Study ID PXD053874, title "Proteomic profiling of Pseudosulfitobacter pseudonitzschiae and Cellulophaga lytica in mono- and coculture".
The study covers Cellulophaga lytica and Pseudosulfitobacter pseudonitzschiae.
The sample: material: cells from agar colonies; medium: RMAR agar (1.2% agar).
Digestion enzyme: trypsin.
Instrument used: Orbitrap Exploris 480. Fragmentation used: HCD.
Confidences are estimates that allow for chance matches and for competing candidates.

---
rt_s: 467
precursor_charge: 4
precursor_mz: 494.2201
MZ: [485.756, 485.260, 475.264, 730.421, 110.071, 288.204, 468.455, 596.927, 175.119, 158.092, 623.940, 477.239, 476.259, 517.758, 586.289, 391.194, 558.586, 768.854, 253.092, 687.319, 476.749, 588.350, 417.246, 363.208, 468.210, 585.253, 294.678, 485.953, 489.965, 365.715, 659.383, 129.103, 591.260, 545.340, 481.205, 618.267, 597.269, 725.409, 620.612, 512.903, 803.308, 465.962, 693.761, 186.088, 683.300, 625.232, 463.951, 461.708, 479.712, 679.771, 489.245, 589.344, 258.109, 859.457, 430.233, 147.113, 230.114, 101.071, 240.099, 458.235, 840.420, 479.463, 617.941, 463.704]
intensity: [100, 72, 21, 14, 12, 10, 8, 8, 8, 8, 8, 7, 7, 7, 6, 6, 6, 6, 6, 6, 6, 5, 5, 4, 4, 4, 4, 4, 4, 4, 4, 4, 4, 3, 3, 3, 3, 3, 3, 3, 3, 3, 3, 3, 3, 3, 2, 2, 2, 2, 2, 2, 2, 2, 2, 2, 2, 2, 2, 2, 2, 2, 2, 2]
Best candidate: NADHYSDHGHDHIGKDR
Chance of being right: 99%
Competing matches: none in contention
PTMs: none | Formula: C81H116N30O29 | Theoretical neutral mass: 1972.8524 Da | Intensity explained: 30% | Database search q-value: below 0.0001 | Organism: Cellulophaga lytica | Residues whose order the peaks leave open: S6-D7, G14-D16
Ion assignments: 175.119 y1 +R; 475.264 y4 +GKD; 588.350 y5 +I; 294.678 y5 2+; 725.409 y6 +H; 363.208 y6 2+; 840.420 y7 +D; 489.245 y8 2+ +H; 517.758 y9 2+ +G; 586.289 y10 2+ +H; 391.194 y10 3+; 687.319 y12 2+ +SD; 768.854 y13 2+ +Y; 512.903 y13 3+; 558.586 y14 3+ +H; 596.927 y15 3+ +D; 620.612 y16 3+ +A; 186.088 b2 +NA; 803.308 b7; 625.232 b11 2+; 693.761 b12 2+ +H; 458.235 y4-NH3; 158.092 a2; 489.965 parent-NH3 4+; 110.071 immonium H